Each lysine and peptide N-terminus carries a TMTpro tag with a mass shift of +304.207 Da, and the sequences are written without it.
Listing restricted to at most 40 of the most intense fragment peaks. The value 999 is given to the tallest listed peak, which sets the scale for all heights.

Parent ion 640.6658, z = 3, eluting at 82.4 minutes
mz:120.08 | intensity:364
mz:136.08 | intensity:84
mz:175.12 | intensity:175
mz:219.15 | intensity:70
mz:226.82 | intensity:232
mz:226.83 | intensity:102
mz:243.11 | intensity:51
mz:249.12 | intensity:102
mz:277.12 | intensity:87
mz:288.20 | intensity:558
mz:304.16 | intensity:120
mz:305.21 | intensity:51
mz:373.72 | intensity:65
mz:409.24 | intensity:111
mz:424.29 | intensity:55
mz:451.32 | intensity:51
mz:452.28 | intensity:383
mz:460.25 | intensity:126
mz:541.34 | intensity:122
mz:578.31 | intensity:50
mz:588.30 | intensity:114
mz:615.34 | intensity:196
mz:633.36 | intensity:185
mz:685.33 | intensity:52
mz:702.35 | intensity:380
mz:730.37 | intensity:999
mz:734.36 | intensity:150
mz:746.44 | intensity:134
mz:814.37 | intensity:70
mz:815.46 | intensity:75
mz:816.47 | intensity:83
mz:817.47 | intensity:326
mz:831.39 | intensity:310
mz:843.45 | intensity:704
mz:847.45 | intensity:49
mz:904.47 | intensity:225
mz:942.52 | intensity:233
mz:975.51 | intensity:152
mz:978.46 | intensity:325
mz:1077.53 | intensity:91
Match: FYN(+0.98)LVFENQGDLR
Confidence in the match: 99%
Mods: deamidation on N3; Molecular formula: C82[13C]7H131N19[15N]2O26; Calculated mass: 1918.9750 Da; Error: +0.3 ppm; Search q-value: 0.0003; Protein match: Disulfide interchange protein (Bd0789, Q6MPQ8); Residues: 168-180; Residues the ladder does not order: G10-D11
Matched peaks:
F immonium	120.08
Y immonium	136.08
y1	175.12
internal NQ	243.11
internal FE-CO	249.12
internal FE	277.12
y2	288.20
tag ion	305.21
a1	424.29
b1	452.28
y4	460.25
y5	588.30
b2	615.34
y6-NH3	685.33
y6	702.35
b3	730.37
y7-NH3	814.37
a4	815.46
y7	831.39
b4	843.45
b5	942.52
y8	978.46
y9	1077.53

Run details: Peptides were generated by digestion with trypsin. Instrument = Orbitrap Fusion Lumos.